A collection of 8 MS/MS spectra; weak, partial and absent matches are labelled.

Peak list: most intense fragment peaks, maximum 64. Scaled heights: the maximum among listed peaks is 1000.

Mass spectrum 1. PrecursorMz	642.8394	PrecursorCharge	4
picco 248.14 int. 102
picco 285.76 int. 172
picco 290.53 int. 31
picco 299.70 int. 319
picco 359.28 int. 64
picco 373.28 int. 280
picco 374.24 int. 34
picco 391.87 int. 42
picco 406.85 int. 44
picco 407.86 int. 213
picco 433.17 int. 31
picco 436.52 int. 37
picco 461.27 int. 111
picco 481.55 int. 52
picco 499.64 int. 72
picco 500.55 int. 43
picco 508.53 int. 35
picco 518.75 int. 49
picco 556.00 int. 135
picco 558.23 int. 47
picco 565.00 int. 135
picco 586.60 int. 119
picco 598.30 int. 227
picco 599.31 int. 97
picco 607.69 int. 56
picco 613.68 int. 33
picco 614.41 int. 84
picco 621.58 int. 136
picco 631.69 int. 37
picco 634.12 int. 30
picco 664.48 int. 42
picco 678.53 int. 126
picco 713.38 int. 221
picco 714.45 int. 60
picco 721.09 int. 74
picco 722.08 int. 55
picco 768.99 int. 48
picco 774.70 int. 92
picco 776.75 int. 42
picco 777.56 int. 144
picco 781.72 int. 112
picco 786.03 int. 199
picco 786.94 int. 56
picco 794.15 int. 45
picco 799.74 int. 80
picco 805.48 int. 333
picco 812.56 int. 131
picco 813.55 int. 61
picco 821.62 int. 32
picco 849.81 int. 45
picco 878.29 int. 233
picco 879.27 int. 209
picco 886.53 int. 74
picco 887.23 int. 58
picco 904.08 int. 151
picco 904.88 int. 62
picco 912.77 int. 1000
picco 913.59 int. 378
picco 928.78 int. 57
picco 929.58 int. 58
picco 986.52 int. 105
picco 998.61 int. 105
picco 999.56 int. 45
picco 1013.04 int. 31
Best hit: no confident match

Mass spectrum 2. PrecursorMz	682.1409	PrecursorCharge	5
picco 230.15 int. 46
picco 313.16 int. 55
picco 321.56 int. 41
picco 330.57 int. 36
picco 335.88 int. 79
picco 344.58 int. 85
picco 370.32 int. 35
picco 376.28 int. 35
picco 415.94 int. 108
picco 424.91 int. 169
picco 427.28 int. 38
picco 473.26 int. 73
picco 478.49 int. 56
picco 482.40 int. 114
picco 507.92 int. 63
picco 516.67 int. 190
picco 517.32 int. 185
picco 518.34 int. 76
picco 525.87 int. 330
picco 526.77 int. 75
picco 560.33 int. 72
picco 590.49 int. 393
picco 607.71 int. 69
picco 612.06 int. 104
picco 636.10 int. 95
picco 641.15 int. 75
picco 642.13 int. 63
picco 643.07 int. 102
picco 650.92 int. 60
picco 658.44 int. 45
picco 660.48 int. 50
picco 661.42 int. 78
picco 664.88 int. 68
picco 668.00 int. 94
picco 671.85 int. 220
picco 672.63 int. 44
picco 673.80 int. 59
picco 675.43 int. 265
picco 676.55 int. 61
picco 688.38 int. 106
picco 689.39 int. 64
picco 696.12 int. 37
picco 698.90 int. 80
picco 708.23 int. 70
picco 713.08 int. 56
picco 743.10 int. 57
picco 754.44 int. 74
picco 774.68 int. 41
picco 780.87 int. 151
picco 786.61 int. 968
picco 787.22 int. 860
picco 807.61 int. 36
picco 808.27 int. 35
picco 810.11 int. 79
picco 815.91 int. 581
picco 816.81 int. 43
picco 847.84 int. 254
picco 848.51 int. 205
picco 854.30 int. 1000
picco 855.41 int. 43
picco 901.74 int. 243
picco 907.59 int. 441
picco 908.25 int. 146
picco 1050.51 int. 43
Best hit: K(tmt)SDGAC(cam)DSPSSDK(tmt)ENSSQIAQDHQK(tmt) (possible, 60%); (tmt)-KSDGAC(cam)DSPSSDK(tmt)ENSSQIAQDHQK(tmt) (unlikely, 30%)
Fragment matches (best match): {"b5²⁺": 344.58, "y1": 376.28, "b6²⁺": 424.91, "b2-H2O": 427.28, "b7²⁺": 482.40, "b8²⁺": 525.87, "b3": 560.33, "b5": 688.38, "y17³⁺": 786.61, "y12²⁺": 807.61, "y18³⁺": 815.91, "b6": 848.51, "y20³⁺": 907.59}

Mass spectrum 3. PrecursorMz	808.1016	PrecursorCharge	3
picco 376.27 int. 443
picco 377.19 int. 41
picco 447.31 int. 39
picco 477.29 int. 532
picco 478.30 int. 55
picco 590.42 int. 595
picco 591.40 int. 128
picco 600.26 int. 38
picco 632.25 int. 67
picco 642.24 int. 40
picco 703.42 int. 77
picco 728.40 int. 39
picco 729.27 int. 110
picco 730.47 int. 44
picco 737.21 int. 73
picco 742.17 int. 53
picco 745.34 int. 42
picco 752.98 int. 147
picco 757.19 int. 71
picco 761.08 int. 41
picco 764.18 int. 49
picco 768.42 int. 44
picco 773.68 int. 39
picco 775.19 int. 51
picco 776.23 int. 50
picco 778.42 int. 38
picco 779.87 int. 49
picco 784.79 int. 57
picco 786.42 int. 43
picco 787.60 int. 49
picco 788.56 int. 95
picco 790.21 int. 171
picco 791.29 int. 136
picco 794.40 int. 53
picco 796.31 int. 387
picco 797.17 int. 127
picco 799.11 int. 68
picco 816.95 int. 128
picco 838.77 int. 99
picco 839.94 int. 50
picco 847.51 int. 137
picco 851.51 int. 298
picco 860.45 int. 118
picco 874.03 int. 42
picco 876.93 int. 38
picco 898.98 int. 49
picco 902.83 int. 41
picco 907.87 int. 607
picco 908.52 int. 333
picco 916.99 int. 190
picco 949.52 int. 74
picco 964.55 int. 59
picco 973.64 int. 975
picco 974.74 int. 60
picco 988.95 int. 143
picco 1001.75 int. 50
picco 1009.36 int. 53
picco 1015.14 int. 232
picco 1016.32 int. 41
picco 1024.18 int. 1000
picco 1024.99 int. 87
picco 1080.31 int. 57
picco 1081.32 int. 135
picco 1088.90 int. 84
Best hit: ELEDLEGYQNTIVAGSLITK(tmt) (confident, 99%)
Fragment matches: {"y1": 376.27, "y1 13C": 377.19, "y2": 477.29, "y2 13C": 478.30, "y3": 590.42, "y3 13C": 591.40, "b5": 600.26, "y4": 703.42, "b6": 729.27, "b6 13C": 730.47, "b13²⁺": 752.98, "b7": 786.42, "b14²⁺": 788.56, "b15²⁺": 816.95, "y6": 847.51, "b16-H2O²⁺": 851.51, "b16²⁺": 860.45, "b17-H2O²⁺": 907.87, "b17²⁺": 916.99, "b8": 949.52, "b18²⁺": 973.64, "b19-H2O²⁺": 1015.14, "b19²⁺": 1024.18}

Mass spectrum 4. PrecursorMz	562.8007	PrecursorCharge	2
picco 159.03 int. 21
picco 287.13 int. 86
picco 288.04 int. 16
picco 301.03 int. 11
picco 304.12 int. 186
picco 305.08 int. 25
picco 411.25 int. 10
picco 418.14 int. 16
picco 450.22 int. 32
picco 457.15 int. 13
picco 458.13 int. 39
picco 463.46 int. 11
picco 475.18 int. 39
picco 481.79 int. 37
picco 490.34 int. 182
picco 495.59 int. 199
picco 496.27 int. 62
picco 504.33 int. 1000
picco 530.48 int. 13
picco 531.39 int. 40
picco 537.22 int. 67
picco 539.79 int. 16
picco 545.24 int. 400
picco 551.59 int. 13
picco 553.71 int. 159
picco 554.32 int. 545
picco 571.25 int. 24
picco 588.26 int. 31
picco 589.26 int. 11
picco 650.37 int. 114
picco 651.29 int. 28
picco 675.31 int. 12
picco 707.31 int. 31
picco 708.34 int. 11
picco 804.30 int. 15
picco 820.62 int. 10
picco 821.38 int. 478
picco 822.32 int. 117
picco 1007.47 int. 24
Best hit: (tmt)-GYSLGNWV (confident, 99%)
Fragment matches: {"W immonium": 159.03, "b1": 287.13, "y2": 304.12, "y3": 418.14, "b2": 450.22, "y4-NH3": 458.13, "y4": 475.18, "b3": 537.22, "prec-H2O²⁺": 553.71, "y5-NH3": 571.25, "y5": 588.26, "y5 13C": 589.26, "b4": 650.37, "b4 13C": 651.29, "b5": 707.31, "b5 13C": 708.34, "b6": 821.38, "b6 13C": 822.32, "b7": 1007.47}

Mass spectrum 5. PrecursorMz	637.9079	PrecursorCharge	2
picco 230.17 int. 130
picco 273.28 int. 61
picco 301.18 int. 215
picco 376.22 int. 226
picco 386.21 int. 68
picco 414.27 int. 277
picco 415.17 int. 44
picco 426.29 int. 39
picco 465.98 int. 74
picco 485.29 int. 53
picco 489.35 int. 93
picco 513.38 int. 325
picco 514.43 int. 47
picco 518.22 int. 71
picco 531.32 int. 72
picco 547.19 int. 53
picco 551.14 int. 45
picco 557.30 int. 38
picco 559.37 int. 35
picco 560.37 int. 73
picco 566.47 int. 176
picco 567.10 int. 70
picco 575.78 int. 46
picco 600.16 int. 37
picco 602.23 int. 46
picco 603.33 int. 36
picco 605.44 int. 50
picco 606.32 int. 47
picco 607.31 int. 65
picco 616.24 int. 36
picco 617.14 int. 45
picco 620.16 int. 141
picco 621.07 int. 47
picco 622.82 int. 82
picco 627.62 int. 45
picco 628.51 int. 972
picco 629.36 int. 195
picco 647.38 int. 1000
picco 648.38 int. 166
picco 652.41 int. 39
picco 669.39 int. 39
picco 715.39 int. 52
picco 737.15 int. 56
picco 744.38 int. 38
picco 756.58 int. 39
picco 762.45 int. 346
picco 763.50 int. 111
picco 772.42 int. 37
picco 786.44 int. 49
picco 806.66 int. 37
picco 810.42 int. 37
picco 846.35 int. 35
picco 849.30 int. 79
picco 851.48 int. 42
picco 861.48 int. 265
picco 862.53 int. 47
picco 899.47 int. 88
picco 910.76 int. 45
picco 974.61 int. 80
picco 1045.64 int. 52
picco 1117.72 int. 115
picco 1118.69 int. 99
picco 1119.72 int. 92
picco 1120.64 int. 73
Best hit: (tmt)-AIVN(deam)SALK(tmt) (confident, 99%)
Fragment matches: {"a1": 273.28, "b1": 301.18, "y1": 376.22, "a2": 386.21, "b2": 414.27, "b2 13C": 415.17, "a3": 485.29, "y2": 489.35, "b3": 513.38, "b3 13C": 514.43, "y3": 560.37, "y4": 647.38, "y4 13C": 648.38, "b5": 715.39, "y5-H2O": 744.38, "y5": 762.45, "y5 13C": 763.50, "b6": 786.44, "y6": 861.48, "y6 13C": 862.53, "b7": 899.47, "y7": 974.61}

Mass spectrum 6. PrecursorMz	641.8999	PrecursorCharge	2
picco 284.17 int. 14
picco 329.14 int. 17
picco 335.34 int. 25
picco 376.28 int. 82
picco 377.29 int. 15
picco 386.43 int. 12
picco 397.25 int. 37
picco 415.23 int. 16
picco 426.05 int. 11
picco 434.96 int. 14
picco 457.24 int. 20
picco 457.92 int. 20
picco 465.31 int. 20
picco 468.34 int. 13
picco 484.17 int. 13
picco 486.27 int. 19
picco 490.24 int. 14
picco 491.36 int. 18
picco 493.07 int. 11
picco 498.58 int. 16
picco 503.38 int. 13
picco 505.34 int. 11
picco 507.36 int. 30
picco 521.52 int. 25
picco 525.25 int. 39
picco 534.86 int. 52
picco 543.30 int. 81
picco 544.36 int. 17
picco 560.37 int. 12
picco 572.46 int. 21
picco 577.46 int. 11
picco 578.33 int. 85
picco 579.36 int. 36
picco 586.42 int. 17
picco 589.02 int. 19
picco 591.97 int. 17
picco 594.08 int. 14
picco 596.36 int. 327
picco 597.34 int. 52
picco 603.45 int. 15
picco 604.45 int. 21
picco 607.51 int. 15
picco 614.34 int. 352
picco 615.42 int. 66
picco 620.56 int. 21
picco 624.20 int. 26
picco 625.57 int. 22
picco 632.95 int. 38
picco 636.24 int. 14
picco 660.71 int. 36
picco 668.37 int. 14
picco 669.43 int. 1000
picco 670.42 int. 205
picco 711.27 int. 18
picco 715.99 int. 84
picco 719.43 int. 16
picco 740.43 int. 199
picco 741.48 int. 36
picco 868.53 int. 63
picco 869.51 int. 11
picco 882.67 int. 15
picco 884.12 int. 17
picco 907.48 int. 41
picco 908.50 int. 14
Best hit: TLSLQAPPVK(tmt) (confident, 99%)
Fragment matches: {"y1": 376.28, "y1 13C": 377.29, "b4-H2O": 397.25, "y2-H2O": 457.24, "b5-H2O": 525.25, "y8²⁺": 534.86, "b5": 543.30, "b5 13C": 544.36, "y3": 572.46, "b6-H2O": 596.36, "b6": 614.34, "b6 13C": 615.42, "prec-H2O²⁺": 632.95, "y4": 669.43, "y4 13C": 670.42, "y5": 740.43, "y5 13C": 741.48, "y6": 868.53, "y6 13C": 869.51, "b9": 907.48, "b9 13C": 908.50}

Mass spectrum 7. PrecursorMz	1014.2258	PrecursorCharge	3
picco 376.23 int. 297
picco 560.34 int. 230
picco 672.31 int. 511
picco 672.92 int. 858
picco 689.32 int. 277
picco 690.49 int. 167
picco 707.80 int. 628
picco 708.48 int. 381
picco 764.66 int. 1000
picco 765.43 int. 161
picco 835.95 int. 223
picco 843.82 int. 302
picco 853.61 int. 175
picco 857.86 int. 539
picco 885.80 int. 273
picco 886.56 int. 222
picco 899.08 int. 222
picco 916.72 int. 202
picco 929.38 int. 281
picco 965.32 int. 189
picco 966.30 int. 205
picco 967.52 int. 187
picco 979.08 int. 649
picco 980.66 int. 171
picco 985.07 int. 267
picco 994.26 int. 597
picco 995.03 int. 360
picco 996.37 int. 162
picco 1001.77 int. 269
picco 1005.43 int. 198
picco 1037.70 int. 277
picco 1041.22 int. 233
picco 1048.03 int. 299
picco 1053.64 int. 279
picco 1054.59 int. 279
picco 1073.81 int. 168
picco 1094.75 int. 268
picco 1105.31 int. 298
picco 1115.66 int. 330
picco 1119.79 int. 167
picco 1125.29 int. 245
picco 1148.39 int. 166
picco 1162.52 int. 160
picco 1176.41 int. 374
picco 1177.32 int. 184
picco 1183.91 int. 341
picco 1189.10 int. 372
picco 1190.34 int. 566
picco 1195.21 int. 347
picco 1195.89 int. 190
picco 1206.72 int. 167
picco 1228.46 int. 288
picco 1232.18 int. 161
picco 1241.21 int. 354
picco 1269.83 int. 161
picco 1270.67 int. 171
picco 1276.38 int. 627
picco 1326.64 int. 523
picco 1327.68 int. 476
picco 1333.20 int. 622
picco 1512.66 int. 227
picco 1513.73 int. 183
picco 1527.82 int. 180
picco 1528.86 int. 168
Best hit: (tmt)-ALK(tmt)ENITDAIWGSESNYEAIK(tmt) via the M+1 peak (possible, 60%); (tmt)-ALK(tmt)ENITDAIWGSESN(deam)YEAIK(tmt) (unlikely, 35%); (tmt)-ALK(tmt)EN(deam)ITDAIWGSESNYEAIK(tmt) (unlikely, 5%)
Fragment matches (best match): {"y1": 376.23, "y3": 560.34, "b8²⁺ or y4-NH3": 672.31, "y4": 689.32, "b9²⁺": 707.80, "b10²⁺": 764.66, "b11²⁺": 857.86, "b12²⁺": 885.80, "b13²⁺": 929.38, "y6": 966.30, "b14-H2O²⁺": 985.07, "b14²⁺": 994.26, "b15²⁺": 1037.70, "y7": 1053.64, "b16²⁺": 1094.75, "b17²⁺": 1176.41, "y9": 1269.83, "b19²⁺": 1276.38, "y10": 1326.64, "y10 13C": 1327.68, "b20²⁺": 1333.20, "y11": 1512.66, "y11 13C": 1513.73, "b10": 1527.82, "b10 13C": 1528.86}

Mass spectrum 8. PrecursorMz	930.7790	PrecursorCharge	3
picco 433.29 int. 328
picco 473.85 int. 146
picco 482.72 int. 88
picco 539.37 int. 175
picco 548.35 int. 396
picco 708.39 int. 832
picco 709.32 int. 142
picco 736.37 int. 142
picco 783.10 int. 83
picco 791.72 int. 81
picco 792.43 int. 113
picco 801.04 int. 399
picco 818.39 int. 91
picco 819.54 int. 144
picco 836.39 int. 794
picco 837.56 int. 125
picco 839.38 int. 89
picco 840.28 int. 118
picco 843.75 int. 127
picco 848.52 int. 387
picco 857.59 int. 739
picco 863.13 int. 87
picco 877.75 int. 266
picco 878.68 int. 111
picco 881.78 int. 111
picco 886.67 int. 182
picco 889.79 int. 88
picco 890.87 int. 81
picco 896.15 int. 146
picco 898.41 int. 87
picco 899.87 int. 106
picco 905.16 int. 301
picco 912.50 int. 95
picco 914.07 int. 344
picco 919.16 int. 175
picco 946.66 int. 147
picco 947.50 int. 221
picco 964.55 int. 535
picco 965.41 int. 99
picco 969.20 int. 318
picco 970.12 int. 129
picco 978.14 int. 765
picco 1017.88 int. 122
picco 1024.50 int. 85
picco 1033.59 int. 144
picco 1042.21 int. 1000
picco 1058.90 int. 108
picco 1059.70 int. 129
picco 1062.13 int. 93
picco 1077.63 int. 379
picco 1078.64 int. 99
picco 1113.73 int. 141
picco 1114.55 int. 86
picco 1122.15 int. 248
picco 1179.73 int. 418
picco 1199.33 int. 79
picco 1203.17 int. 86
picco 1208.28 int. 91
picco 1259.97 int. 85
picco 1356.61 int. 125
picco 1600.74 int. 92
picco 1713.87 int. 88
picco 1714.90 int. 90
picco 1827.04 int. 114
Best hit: NASNPLAHYDTTADEILQQC(cam)DGK(tmt) (confident, 99%)
Fragment matches: {"y2": 433.29, "y6²⁺": 482.72, "y7²⁺": 539.37, "y3": 548.35, "y4": 708.39, "y4 13C": 709.32, "b14²⁺": 736.37, "b15²⁺": 801.04, "y5-H2O": 818.39, "y5": 836.39, "y5 13C": 837.56, "y20³⁺": 840.28, "b16-H2O²⁺": 848.52, "b16²⁺": 857.59, "b17-H2O²⁺": 905.16, "b17²⁺": 914.07, "y6-NH3": 947.50, "y6": 964.55, "y6 13C": 965.41, "b18-H2O²⁺": 969.20, "b18²⁺": 978.14, "b19²⁺": 1042.21, "y16²⁺": 1062.13, "y7": 1077.63, "y7 13C": 1078.64, "b20²⁺": 1122.15, "b21²⁺": 1179.73, "b22-H2O²⁺": 1199.33, "b22²⁺": 1208.28, "y20²⁺": 1259.97, "b13": 1356.61, "b15": 1600.74, "b16": 1713.87, "b16 13C": 1714.90}

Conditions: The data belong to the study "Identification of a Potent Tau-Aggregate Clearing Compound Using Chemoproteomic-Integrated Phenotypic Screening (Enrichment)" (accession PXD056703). Sample organism: Homo sapiens. Experimental condition: strain: SH-SY5Y; material: cell lysate; extract: streptavidin enrichment of probe-labelled proteins. Digestion protease: trypsin. Instrument: Orbitrap Fusion Lumos; fragmentation: CID. MS2 resolution: low (0.5 m/z tolerance).